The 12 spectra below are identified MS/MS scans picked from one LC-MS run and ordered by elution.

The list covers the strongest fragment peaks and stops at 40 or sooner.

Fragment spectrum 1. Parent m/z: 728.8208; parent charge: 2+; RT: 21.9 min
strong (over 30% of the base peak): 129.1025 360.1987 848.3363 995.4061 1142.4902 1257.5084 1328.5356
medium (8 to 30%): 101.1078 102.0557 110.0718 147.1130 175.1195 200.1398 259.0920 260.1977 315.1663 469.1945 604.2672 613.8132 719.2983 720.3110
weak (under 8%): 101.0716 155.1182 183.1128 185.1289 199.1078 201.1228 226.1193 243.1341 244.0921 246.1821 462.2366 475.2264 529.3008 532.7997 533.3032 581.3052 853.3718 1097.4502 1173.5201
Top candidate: KADFFEDEN[+0.9840]GQR (99%)
Modified residues: deamidation on N9 | Share of listed intensity explained: 61% | Protein match: Fatty acid CoA ligase Acsl3 (ACSL3, O95573) | Organism: Homo sapiens | Measured neutral mass: 1455.627 Da
Assignments:
| m/z | ion |
|---|---|
| 175.1195 | y1+ +R |
| 360.1987 | y3+ +GQ |
| 475.2264 | y4+ +N[+0.9840] |
| 604.2672 | y5+ +E |
| 719.2983 | y6+ +D |
| 848.3363 | y7+ +E |
| 995.4061 | y8+ +F |
| 1142.4902 | y9+ +F |
| 1257.5084 | y10+ +D |
| 1328.5356 | y11+ +A |
| 200.1398 | b2+ +KA |
| 315.1663 | b3+ +D |
| 462.2366 | b4+ +F |
| 853.3718 | b7+ +FED |
| 1097.4502 | b9+ +EN[+0.9840] |
| 183.1128 | b2-NH3+ |
| 101.1078 | a1+ |
| 720.3110 | parent-NH3++ |
| 101.0716 | Q immonium |
| 102.0557 | E immonium |

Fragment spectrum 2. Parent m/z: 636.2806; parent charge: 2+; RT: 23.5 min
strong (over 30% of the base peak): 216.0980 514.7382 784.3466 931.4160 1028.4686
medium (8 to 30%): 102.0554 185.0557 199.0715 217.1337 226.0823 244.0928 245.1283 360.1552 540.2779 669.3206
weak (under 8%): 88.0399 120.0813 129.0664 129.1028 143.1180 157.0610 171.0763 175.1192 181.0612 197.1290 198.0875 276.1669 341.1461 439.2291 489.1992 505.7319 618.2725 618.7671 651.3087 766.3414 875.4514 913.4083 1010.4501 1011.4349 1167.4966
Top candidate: NEPFDETYTR (99%)
Modified residues: none | Share of listed intensity explained: 87% | Protein match: Serpin B9 (SERPINB9, P50453) | Organism: Homo sapiens | Measured neutral mass: 1270.547 Da
Assignments:
| m/z | ion |
|---|---|
| 175.1192 | y1+ +R |
| 276.1669 | y2+ +T |
| 439.2291 | y3+ +Y |
| 540.2779 | y4+ +T |
| 669.3206 | y5+ +E |
| 784.3466 | y6+ +D |
| 931.4160 | y7+ +F |
| 1028.4686 | y8+ +P |
| 514.7382 | y8++ |
| 244.0928 | b2+ +NE |
| 341.1461 | b3+ +P |
| 651.3087 | y5-H2O+ |
| 766.3414 | y6-H2O+ |
| 913.4083 | y7-H2O+ |
| 1010.4501 | y8-H2O+ |
| 1011.4349 | y8-NH3+ |
| 505.7319 | y8-H2O++ |
| 226.0823 | b2-H2O+ |
| 216.0980 | a2+ |
| 217.1337 | internal PF-CO |
| 245.1283 | internal PF |
| 360.1552 | internal PFD |
| 489.1992 | internal EPFD |
| 88.0399 | D immonium |
| 102.0554 | E immonium |
| 120.0813 | F immonium |

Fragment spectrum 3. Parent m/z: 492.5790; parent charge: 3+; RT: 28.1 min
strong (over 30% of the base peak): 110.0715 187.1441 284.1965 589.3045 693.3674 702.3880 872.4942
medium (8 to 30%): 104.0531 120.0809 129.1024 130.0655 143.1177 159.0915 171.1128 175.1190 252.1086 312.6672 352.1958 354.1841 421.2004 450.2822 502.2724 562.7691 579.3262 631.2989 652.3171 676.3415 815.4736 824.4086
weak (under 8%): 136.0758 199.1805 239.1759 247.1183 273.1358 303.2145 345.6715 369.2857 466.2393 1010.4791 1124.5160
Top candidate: TLHNWMNEFKR (99%)
Modified residues: none | Share of listed intensity explained: 47% | Protein match: SWI/SNF-related matrix-associated actin-dependent regulator of chromatin subfamily A member 1 (SMARCA1, P28370) | Organism: Homo sapiens | Measured neutral mass: 1474.715 Da
Assignments:
| m/z | ion |
|---|---|
| 175.1190 | y1+ +R |
| 303.2145 | y2+ +K |
| 450.2822 | y3+ +F |
| 579.3262 | y4+ +E |
| 693.3674 | y5+ +N |
| 824.4086 | y6+ +M |
| 1010.4791 | y7+ +W |
| 1124.5160 | y8+ +N |
| 562.7691 | y8++ |
| 631.2989 | y9++ +H |
| 421.2004 | y9+++ |
| 352.1958 | b3+ +TLH |
| 466.2393 | b4+ +N |
| 652.3171 | b5+ +W |
| 676.3415 | y5-NH3+ |
| 187.1441 | a2+ |
| 252.1086 | internal HN |
| 104.0531 | M immonium |
| 110.0715 | H immonium |
| 120.0809 | F immonium |
| 159.0915 | W immonium |

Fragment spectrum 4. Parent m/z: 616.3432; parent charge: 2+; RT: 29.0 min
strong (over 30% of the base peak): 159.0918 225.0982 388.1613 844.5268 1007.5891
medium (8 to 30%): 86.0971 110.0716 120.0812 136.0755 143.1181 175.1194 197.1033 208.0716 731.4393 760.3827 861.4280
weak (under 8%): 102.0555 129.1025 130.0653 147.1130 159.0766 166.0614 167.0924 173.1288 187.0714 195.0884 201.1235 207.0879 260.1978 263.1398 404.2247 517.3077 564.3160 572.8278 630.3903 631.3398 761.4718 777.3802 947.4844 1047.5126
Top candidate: SHYLTLLTQR (99%)
Modified residues: none | Share of listed intensity explained: 66% | Protein match: Activating signal cointegrator 1 complex subunit 3 (ASCC3, Q8N3C0) | Organism: Homo sapiens | Measured neutral mass: 1230.672 Da
Assignments:
| m/z | ion |
|---|---|
| 175.1194 | y1+ +R |
| 404.2247 | y3+ +TQ |
| 517.3077 | y4+ +L |
| 630.3903 | y5+ +L |
| 731.4393 | y6+ +T |
| 844.5268 | y7+ +L |
| 1007.5891 | y8+ +Y |
| 572.8278 | y9++ +H |
| 225.0982 | b2+ +SH |
| 388.1613 | b3+ +Y |
| 564.3160 | y9-NH3++ |
| 207.0879 | b2-H2O+ |
| 197.1033 | a2+ |
| 86.0971 | L/I immonium |
| 110.0716 | H immonium |
| 136.0755 | Y immonium |

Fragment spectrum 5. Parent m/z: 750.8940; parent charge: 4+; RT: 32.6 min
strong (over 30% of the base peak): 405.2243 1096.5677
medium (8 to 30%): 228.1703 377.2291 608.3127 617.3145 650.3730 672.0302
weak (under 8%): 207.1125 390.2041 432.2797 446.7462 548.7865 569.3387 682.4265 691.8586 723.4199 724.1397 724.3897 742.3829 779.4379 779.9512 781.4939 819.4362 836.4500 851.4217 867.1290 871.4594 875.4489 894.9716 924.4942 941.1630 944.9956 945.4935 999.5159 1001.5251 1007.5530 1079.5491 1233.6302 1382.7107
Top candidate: [+43.0058]-M[+15.9949]IGGKPQDIIFTSGGTESNNLVIHSVVK (90%)
Modified residues: carbamylation on the N-terminus and oxidation on M1 | Share of listed intensity explained: 13% | Protein match: Selenocysteine lyase (SCLY, Q96I15) | Organism: Homo sapiens | Measured neutral mass: 2999.547 Da
Assignments:
| m/z | ion |
|---|---|
| 432.2797 | y4+ |
| 569.3387 | y5+ +H |
| 682.4265 | y6+ +I |
| 781.4939 | y7+ +V |
| 871.4594 | y17++ |
| 944.9956 | y18++ +F |
| 1001.5251 | y19++ +I |
| 228.1703 | y2-H2O+ |
| 945.4935 | y18++ M+1 |

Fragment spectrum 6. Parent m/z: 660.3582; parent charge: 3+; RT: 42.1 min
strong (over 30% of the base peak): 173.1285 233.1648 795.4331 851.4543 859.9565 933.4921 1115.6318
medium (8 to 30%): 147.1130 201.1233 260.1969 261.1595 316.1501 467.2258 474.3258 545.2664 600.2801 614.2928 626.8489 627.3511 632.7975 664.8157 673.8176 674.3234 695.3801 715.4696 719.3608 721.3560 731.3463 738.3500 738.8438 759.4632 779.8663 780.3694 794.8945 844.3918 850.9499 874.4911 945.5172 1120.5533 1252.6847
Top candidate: LFESLHHGLDDIQTLIK (99%)
Modified residues: none | Share of listed intensity explained: 71% | Protein match: tRNA (guanine(27)-N(2))-dimethyltransferase (TRMT1L, Q7Z2T5) | Organism: Homo sapiens | Measured neutral mass: 1978.053 Da
Assignments:
| m/z | ion |
|---|---|
| 147.1130 | y1+ +K |
| 260.1969 | y2+ +I |
| 474.3258 | y4+ +TL |
| 715.4696 | y6+ +IQ |
| 945.5172 | y8+ +DD |
| 1115.6318 | y10+ +GL |
| 1252.6847 | y11+ +H |
| 626.8489 | y11++ |
| 695.3801 | y12++ +H |
| 795.4331 | y14++ +SL |
| 859.9565 | y15++ +E |
| 933.4921 | y16++ +F |
| 261.1595 | b2+ +LF |
| 632.7975 | b11++ |
| 850.9499 | y15-H2O++ |
| 851.4543 | y15-NH3++ |
| 794.8945 | b14-H2O++ |
| 233.1648 | a2+ |
| 173.1285 | internal SL-CO |
| 201.1233 | internal SL |
| 467.2258 | internal ESLH |
| 627.3511 | y11++ M+1 |

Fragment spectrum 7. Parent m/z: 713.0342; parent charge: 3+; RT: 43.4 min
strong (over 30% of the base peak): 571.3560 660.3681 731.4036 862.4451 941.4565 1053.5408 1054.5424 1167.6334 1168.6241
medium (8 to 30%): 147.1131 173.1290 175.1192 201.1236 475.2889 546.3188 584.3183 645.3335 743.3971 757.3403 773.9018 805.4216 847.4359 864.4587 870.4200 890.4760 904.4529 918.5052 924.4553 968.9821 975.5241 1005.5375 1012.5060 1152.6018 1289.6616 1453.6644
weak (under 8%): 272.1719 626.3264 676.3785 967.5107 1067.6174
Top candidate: LSENFGSIHVYFGDPVSLR (90%)
Modified residues: none | Share of listed intensity explained: 33% | Protein match: Dihydroxyacetone phosphate acyltransferase (GNPAT, O15228) | Organism: Homo sapiens | Measured neutral mass: 2136.081 Da
Assignments:
| m/z | ion |
|---|---|
| 175.1192 | y1+ +R |
| 571.3560 | y5+ |
| 743.3971 | y7+ +GD |
| 890.4760 | y8+ +F |
| 1053.5408 | y9+ +Y |
| 1152.6018 | y10+ +V |
| 1289.6616 | y11+ +H |
| 645.3335 | y11++ |
| 773.9018 | y14++ +GSI |
| 847.4359 | y15++ +F |
| 904.4529 | y16++ +N |
| 968.9821 | y17++ +E |
| 1012.5060 | y18++ +S |
| 201.1236 | b2+ +LS |
| 173.1290 | a2+ |
Likely also present: GVTYSLESFLGPR/2 at m/z 713.37, with y2+ 272.1719, y6+ 676.3785, y7+ 805.4216, y8+ 918.5052, y9+ 1005.5375

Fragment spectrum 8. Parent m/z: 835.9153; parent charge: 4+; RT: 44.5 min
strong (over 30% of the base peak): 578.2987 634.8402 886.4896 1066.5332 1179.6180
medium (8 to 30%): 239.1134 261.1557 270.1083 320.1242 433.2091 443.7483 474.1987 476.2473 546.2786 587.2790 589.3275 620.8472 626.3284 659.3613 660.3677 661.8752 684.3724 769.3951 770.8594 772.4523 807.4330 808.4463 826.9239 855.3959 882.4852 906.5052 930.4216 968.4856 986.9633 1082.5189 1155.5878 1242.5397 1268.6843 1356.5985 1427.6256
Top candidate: THLGHLLNPGDLVLGFDLANC[+57.0215]NLNDEHVNK with an M+1 precursor (90%)
Modified residues: carbamidomethylation on C21 | Share of listed intensity explained: 69% | Protein match: 60S ribosomal export protein NMD3 (NMD3, Q96D46) | Organism: Homo sapiens | Measured neutral mass: 3339.632 Da (M+1 peak)
Assignments:
| m/z | ion |
|---|---|
| 261.1557 | y2+ +NK |
| 626.3284 | y5+ +EHV |
| 855.3959 | y7+ +ND |
| 968.4856 | y8+ +L |
| 1082.5189 | y9+ +N |
| 1242.5397 | y10+ +C[+57.0215] |
| 1356.5985 | y11+ +N |
| 1427.6256 | y12+ +A |
| 770.8594 | y13++ +L |
| 930.4216 | y16++ +GFD |
| 986.9633 | y17++ +L |
| 239.1134 | b2+ +TH |
| 546.2786 | b5+ +LGH |
| 659.3613 | b6+ +L |
| 772.4523 | b7+ +L |
| 886.4896 | b8+ +N |
| 443.7483 | b8++ |
| 1155.5878 | b11+ +PGD |
| 578.2987 | b11++ |
| 1268.6843 | b12+ +L |
| 634.8402 | b12++ |
| 684.3724 | b13++ +V |
| 270.1083 | internal PGD |
| 320.1242 | internal GFD |
| 433.2091 | internal LGFD |
| 660.3677 | b6+ M+1 |

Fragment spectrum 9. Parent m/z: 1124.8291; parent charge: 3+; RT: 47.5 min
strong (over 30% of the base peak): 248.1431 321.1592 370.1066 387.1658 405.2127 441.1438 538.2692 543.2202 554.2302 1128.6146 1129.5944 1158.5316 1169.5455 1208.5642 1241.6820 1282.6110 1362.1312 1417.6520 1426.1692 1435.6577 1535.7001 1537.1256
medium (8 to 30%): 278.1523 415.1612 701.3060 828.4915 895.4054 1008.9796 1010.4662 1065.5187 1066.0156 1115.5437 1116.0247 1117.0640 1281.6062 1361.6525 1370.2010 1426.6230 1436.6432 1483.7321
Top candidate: [+43.0058]-QMGYQC[+57.0215]FVSFFDLRDPSQIDNNEPYMK (90%)
Modified residues: carbamylation on the N-terminus and carbamidomethylation on C6 | Share of listed intensity explained: 21% | Protein match: Eukaryotic translation initiation factor 3 subunit I (EIF3I, Q13347) | Organism: Homo sapiens | Measured neutral mass: 3371.465 Da
Assignments:
| m/z | ion |
|---|---|
| 278.1523 | y2+ +MK |
| 538.2692 | y4+ +PY |
| 895.4054 | y7+ +NNE |
| 1435.6577 | y12+ |
| 1158.5316 | y19++ |
| 1281.6062 | y21++ +FV |
| 1535.7001 | y25++ |
| 1417.6520 | y12-H2O+ |

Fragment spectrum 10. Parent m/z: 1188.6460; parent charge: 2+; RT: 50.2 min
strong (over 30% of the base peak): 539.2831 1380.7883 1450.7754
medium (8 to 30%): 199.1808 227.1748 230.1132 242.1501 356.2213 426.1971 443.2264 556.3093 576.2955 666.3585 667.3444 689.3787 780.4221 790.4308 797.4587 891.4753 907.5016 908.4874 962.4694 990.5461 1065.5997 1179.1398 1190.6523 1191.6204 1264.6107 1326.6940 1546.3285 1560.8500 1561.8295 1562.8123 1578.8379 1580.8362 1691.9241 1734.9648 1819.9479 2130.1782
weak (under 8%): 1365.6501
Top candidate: QTVNLQLQPYSLVTTLNSDLK with an M+1 precursor (90%)
Modified residues: none | Share of listed intensity explained: 65% | Protein match: Apolipoprotein B-100 (APOB, P04114) | Organism: Homo sapiens | Measured neutral mass: 2375.277 Da (M+1 peak)
Assignments:
| m/z | ion |
|---|---|
| 576.2955 | y5+ |
| 689.3787 | y6+ +L |
| 790.4308 | y7+ +T |
| 891.4753 | y8+ +T |
| 990.5461 | y9+ +V |
| 1190.6523 | y11+ +SL |
| 1450.7754 | y13+ +PY |
| 1578.8379 | y14+ +Q |
| 1691.9241 | y15+ +L |
| 230.1132 | b2+ +QT |
| 443.2264 | b4+ +VN |
| 556.3093 | b5+ +L |
| 797.4587 | b7+ +QL |
| 1561.8295 | y14-NH3+ |
| 426.1971 | b4-NH3+ |
| 539.2831 | b5-NH3+ |
| 666.3585 | b6-H2O+ |
| 667.3444 | b6-NH3+ |
| 780.4221 | b7-NH3+ |
| 907.5016 | b8-H2O+ |
| 908.4874 | b8-NH3+ |
| 1179.1398 | parent-H2O++ |
| 242.1501 | internal LQ |

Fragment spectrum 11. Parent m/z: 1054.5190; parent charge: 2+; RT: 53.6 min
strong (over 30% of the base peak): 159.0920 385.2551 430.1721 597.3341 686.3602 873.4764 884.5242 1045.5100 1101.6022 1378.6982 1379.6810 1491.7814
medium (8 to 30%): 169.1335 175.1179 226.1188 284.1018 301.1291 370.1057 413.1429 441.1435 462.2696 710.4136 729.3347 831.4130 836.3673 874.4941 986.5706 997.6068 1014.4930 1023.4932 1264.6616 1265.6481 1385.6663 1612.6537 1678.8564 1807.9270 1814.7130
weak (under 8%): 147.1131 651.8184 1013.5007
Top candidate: WNEWLNYDIYIPDLPR with an M+1 precursor (90%)
Modified residues: none | Share of listed intensity explained: 62% | Protein match: Phosphatidylinositol 4,5-bisphosphate 3-kinase catalytic subunit alpha isoform (PIK3CA, P42336) | Organism: Homo sapiens | Measured neutral mass: 2107.023 Da (M+1 peak)
Assignments:
| m/z | ion |
|---|---|
| 175.1179 | y1+ +R |
| 385.2551 | y3+ +LP |
| 597.3341 | y5+ +PD |
| 710.4136 | y6+ +I |
| 873.4764 | y7+ +Y |
| 986.5706 | y8+ +I |
| 1101.6022 | y9+ +D |
| 1264.6616 | y10+ +Y |
| 1378.6982 | y11+ +N |
| 1491.7814 | y12+ +L |
| 301.1291 | b2+ +WN |
| 430.1721 | b3+ +E |
| 729.3347 | b5+ +WL |
| 284.1018 | b2-NH3+ |
| 413.1429 | b3-NH3+ |
| 1045.5100 | parent-NH3++ |
| 159.0920 | W immonium |

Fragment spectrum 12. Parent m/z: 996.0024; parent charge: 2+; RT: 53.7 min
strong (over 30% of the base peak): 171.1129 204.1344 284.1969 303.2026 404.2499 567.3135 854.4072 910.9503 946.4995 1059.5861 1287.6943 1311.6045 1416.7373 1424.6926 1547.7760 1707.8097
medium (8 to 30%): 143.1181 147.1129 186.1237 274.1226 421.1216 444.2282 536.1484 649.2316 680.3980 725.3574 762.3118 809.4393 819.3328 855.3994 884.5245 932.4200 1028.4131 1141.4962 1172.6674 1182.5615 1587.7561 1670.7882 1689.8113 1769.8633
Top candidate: GIIC[+57.0215]MEDLIHEIYTVGK (99%)
Modified residues: carbamidomethylation on C4 | Share of listed intensity explained: 90% | Protein match: Large ribosomal subunit protein uL30 (RPL7, P18124) | Organism: Homo sapiens | Measured neutral mass: 1989.990 Da
Assignments:
| m/z | ion |
|---|---|
| 147.1129 | y1+ +K |
| 204.1344 | y2+ +G |
| 303.2026 | y3+ +V |
| 404.2499 | y4+ +T |
| 567.3135 | y5+ +Y |
| 680.3980 | y6+ +I |
| 809.4393 | y7+ +E |
| 946.4995 | y8+ +H |
| 1059.5861 | y9+ +I |
| 1172.6674 | y10+ +L |
| 1287.6943 | y11+ +D |
| 1416.7373 | y12+ +E |
| 1547.7760 | y13+ +M |
| 1707.8097 | y14+ +C[+57.0215] |
| 854.4072 | y14++ |
| 910.9503 | y15++ +I |
| 171.1129 | b2+ +GI |
| 284.1969 | b3+ +I |
| 444.2282 | b4+ +C[+57.0215] |
| 819.3328 | b7+ +MED |
| 932.4200 | b8+ +L |
| 1182.5615 | b10+ +IH |
| 1311.6045 | b11+ +E |
| 1424.6926 | b12+ +I |
| 1587.7561 | b13+ +Y |
| 186.1237 | y2-H2O+ |
| 1689.8113 | y14-H2O+ |
| 1670.7882 | b14-H2O+ |
| 1769.8633 | b15-H2O+ |
| 143.1181 | a2+ |
| 274.1226 | internal IC[+57.0215] |
| 421.1216 | internal C[+57.0215]ME |
| 536.1484 | internal C[+57.0215]MED |

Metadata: Material from Homo sapiens was analysed. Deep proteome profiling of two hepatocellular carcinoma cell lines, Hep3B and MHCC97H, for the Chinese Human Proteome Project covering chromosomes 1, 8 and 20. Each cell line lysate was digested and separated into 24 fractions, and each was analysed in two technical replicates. Conditions of this sample: run type: fraction series; strain: Hep3B; material: cells; health: hepatocellular carcinoma; method: Q Exactive, data-dependent LC-MS/MS; fraction: fraction 15. Dissociation method: HCD.